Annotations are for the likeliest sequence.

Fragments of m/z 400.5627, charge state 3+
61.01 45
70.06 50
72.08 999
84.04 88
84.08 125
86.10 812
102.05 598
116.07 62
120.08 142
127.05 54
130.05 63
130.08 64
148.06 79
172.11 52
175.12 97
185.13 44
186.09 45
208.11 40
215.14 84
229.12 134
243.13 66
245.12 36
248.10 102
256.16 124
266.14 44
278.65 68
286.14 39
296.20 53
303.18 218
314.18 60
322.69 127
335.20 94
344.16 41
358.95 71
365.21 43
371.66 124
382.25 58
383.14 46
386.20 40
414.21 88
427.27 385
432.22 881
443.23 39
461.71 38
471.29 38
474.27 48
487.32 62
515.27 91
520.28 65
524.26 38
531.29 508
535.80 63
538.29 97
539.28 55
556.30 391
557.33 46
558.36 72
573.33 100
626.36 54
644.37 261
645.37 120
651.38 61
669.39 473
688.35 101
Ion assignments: y1 +R (175.12), y2 +Q (303.18), y3 +E (432.22), y4 +V (531.29), y4^2+ (266.14), y5 +L (644.37), y5^2+ (322.69), b3 +KAN (314.18), b4 +I (427.27), b5 +E (556.30), b5^2+ (278.65), b6 +L (669.39), b6^2+ (335.20), y3-H2O (414.21), y5-H2O (626.36), b5-H2O (538.29), b5-NH3 (539.28), b6-H2O (651.38), VE internal (229.12), immonium V (72.08), immonium E-H2O (84.04), immonium K-NH3 (84.08), immonium L/I (86.10), immonium E (102.05)
Leading candidate: KANIELVEQR (almost certain)
Formula: C51H90N16O17; Precursor mass error: -0.6 ppm; Cleavages seen: 7 of 9; Protein match: Protein FLX-like 3 (L484_004540, W9SJA0); Position in protein: 186-195; Order taken from the database: K1-N3

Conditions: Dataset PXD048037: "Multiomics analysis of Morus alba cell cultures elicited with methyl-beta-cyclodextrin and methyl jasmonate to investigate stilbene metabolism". In terms of species, the sample is from Morus alba. Sample details: material: suspension culture cells; extract: total protein, phenol extraction, tryptic digest. The peptides result from digestion with trypsin. Acquired on 6550 iFunnel Q-TOF LC/MS with CID.